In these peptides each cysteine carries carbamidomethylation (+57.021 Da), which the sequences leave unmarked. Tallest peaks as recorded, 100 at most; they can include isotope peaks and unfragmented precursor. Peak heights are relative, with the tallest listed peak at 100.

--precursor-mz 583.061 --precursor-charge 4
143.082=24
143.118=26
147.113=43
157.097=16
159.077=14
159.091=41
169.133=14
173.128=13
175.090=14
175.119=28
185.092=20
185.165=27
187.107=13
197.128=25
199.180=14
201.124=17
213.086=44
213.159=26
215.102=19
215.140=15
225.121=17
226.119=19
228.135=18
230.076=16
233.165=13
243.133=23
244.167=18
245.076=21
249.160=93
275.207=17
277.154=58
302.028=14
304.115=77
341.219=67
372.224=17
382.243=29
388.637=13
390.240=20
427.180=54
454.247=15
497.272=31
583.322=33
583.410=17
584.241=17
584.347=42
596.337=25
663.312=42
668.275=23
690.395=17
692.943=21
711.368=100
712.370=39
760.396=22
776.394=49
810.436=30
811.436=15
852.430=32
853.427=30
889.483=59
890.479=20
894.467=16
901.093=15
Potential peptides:
- GPKVDVDVPDVDIKGPDWHLK (90%)
Calculated mass: 2328.2114 Da
Explained intensity: 33%
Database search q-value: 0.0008
Observed mass: 2328.215 Da
Stretches of unproven order: G1-V4, D10-K14, G15-L20
Fragment ions: y1 147.113, y7 852.430, y13++ 760.396, b4 382.243, b5 497.272, b6 596.337, b7 711.368, b8 810.436, b9++ 454.247, b9-H2O 889.483, internal DVPD 427.180, W immonium 159.091, b7 13C 712.370, b8 13C 811.436, y7 13C 853.427, b9-H2O 13C 890.479

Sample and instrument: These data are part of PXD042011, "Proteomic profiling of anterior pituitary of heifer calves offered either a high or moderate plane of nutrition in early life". The sample derives from Bos taurus. Conditions of this sample: material: anterior pituitary; time: 21 weeks of age. Digestion: trypsin. Acquisition details: instrument Q Exactive HF, fragmentation HCD.